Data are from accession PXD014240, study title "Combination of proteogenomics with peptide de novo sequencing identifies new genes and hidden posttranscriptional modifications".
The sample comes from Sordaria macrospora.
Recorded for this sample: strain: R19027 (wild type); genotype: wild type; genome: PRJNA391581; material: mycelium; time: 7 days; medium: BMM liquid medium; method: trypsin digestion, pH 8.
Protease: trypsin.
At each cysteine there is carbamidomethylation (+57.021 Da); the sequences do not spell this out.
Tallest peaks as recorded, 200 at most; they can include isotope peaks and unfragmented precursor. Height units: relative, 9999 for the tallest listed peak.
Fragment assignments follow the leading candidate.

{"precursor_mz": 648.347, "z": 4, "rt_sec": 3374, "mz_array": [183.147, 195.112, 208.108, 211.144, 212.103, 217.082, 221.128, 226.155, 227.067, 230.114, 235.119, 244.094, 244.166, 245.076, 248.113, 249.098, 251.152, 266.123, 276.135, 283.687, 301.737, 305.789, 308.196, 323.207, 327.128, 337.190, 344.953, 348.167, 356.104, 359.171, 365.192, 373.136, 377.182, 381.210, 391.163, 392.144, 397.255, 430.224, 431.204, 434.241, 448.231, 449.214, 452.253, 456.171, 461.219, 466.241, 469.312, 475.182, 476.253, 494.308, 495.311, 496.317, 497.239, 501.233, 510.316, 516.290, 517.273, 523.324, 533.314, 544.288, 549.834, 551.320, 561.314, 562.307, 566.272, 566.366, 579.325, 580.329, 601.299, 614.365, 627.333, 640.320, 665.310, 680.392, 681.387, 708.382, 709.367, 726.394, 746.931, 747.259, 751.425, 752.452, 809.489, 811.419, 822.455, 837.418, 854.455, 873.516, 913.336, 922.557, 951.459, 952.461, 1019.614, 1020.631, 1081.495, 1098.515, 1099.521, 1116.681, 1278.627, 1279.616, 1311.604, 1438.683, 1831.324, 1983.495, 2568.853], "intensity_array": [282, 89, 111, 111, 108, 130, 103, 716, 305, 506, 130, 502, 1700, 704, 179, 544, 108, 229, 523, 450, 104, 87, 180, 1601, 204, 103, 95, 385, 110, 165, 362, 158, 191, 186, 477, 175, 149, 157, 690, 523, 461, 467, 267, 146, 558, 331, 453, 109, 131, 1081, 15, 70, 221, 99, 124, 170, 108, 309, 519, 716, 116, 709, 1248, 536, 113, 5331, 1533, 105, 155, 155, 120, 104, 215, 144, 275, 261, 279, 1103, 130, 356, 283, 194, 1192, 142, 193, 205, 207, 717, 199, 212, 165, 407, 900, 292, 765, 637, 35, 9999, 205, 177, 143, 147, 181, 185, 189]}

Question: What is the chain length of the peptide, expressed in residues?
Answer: Number of residues: 23.

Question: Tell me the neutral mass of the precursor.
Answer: Taking the proton mass 1.00728 off the m/z and then multiplying by 4 gives 2589.359 Da.

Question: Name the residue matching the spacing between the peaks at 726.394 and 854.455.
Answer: The gap comes to 128.061. The residue that fits is glutamine (Q), residue mass 128.059.

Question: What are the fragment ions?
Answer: y2 (244.166), y4 (469.312), y5 (566.366), y5(2+) (283.687), y8 (809.489), y9(3+) (308.196), y10(2+) (510.316), y11 (1116.681), y14(2+) (746.931), b2 (266.123), b3 (365.192), b4 (466.241), b5 (579.325), b6 (726.394), b7 (854.455), b9 (1098.515), y2-H2O (226.155), y11-H2O(2+) (549.834), y12-NH3(2+) (614.365), b2-H2O (248.113), b2-NH3 (249.098), b3-NH3 (348.167), b4-H2O (448.231), b4-NH3 (449.214), b5-H2O (561.314), b6-H2O (708.382), b6-NH3 (709.367), b7-NH3 (837.418), b8-NH3 (952.461), b9-NH3 (1081.495), b11-NH3(2+) (665.310), int. PI-CO (183.147), int. PP (195.112), int. PI (211.144), int. TQ-H2O (212.103), int. DE-CO (217.082), int. DE-H2O (227.067), int. TQ (230.114), int. QD (244.094), int. DE (245.076), int. FQ (276.135), int. PPK (323.207), int. FTQ-H2O (359.171), int. QDE (373.136), int. FTQ (377.182), int. SVPP (381.210), int. FQD (391.163), int. DEF (392.144), int. PPIGS (452.253), int. PPIGSV (551.320), b5 isotope (580.329), b9 isotope (1099.521)

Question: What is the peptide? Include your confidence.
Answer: QHVTIFQDEFTQPPIGSVPPKPK
Chance of being right: 99%
Competing matches: nothing close
Another precursor seems to contribute: YGPSLM[+15.9949]PGGDEAAWPHIK (3+, m/z 647.98): y3 (397.255), y4 (494.308), y5 (680.392), y6 (751.425)